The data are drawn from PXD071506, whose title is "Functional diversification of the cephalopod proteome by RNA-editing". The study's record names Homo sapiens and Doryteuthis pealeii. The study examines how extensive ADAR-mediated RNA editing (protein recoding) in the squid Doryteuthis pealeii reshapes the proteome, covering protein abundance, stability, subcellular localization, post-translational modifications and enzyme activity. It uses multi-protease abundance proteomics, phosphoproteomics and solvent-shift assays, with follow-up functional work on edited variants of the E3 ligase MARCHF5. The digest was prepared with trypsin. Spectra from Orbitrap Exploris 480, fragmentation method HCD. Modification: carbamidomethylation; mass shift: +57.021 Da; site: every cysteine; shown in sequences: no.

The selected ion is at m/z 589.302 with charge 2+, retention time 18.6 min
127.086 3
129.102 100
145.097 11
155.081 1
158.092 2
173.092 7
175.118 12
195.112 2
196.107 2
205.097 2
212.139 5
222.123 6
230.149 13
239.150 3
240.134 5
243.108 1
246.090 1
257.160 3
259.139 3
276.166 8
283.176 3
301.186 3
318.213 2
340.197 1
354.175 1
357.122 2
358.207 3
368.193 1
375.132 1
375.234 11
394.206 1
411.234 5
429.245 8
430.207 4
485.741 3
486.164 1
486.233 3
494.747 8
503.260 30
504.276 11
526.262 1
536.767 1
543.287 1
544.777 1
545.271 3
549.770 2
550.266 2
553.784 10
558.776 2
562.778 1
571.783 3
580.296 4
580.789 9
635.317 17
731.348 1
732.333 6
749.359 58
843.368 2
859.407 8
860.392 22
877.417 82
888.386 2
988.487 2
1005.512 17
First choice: ATKQNMEVTR
ID confidence: confident, 99%
Modified residues: none
Monoisotopic mass: 1176.5921 Da
Share of listed intensity explained: 72%
Backbone bonds with an ion: 9 of 9
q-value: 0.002
Measured neutral mass: 1176.589 Da
Peptide ends: one end was not made by the enzyme
Residues whose order the peaks leave open: none
Matched peaks: {"145.097": "a2", "155.081": "b2-18", "158.092": "y1-17", "173.092": "b2", "175.118": "y1", "212.139": "internal-TK-18", "230.149": "internal-TK", "243.108": "internal-QN", "246.090": "internal-NM", "257.160": "internal-KQ", "259.139": "y2-17", "276.166": "y2", "283.176": "b3-18", "301.186": "b3", "357.122": "internal-NME-18", "358.207": "y3-17", "375.132": "internal-NME", "375.234": "y3", "411.234": "b4-18", "429.245": "b4", "430.207": "y7-18^2+", "494.747": "y8-17^2+", "503.260": "y8^2+", "504.276": "y4", "526.262": "b5-17", "543.287": "b5", "544.777": "y9-18^2+", "545.271": "y9-17^2+", "553.784": "y9^2+", "580.296": "prec-18^2+", "580.789": "prec-17^2+", "635.317": "y5", "731.348": "y6-18", "732.333": "y6-17", "749.359": "y6", "859.407": "y7-18", "860.392": "y7-17", "877.417": "y7", "988.487": "y8-17", "1005.512": "y8"}